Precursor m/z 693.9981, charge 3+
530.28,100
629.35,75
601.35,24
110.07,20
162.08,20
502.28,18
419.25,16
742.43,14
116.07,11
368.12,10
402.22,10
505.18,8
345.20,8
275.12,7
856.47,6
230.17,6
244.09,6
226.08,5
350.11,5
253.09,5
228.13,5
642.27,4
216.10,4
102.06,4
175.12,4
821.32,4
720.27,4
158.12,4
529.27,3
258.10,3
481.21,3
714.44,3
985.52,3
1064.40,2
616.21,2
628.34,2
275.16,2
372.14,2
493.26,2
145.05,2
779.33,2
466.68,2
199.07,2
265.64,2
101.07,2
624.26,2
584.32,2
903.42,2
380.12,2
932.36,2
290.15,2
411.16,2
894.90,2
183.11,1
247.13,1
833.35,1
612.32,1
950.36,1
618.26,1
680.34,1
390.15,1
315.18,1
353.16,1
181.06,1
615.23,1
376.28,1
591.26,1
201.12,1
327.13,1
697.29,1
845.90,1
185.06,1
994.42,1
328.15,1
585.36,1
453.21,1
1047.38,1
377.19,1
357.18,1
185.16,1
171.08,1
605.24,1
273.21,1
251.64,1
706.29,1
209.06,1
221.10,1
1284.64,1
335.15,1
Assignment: (+229.16)-DGQVINETSQHHDDLE(+14.02)
Conf.: good
Modifications: a TMT 6/10/11-plex tag on the N-terminus and methylation on E16
Formula: C83[13C]4H135N24[15N]O34
Precursor mass error: +0.8 ppm
Share of listed intensity explained: 77%
Bond coverage: 13 of 15
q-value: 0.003
From protein: Vimentin (Vim, P20152)
Species: Mus musculus
Residues whose order the peaks leave open: S9-Q10, H12-D13
Annotated peaks:
162.08: y1
275.16: y2
642.27: y5
779.33: y6
994.42: y8
345.20: b1
402.22: b2
530.28: b3
629.35: b4
742.43: b5
856.47: b6
985.52: b7
845.90: b13^2+
903.42: b14^2+
624.26: y5-H2O
612.32: b4-NH3
1284.64: b10-NH3
894.90: b14-NH3^2+
502.28: a3
601.35: a4
714.44: a5
216.10: int SQ
226.08: int NE-H2O
228.13: int QV
244.09: int NE
247.13: int HH-CO
253.09: int HD
275.12: int HH
335.15: int SQH-H2O
353.16: int SQH
357.18: int INE
368.12: int HDD
390.15: int HHD
481.21: int HDDL
505.18: int HHDD
101.07: immonium Q
102.06: immonium E
110.07: immonium H
230.17: tag ion

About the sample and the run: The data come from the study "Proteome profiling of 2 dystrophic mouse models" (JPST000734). This sample is of Mus musculus origin. Sample details: strain: C57BL/6 background; material: tibialis anterior muscle; health: mixed: healthy and Duchenne muscular dystrophy models; time: 80 weeks of age; multiplexed genotypes: wild type, mdx, mdx52 (3 mice each); fraction: IEF fraction 21. Cleavage enzyme: trypsin. Instrument: Q Exactive, HCD.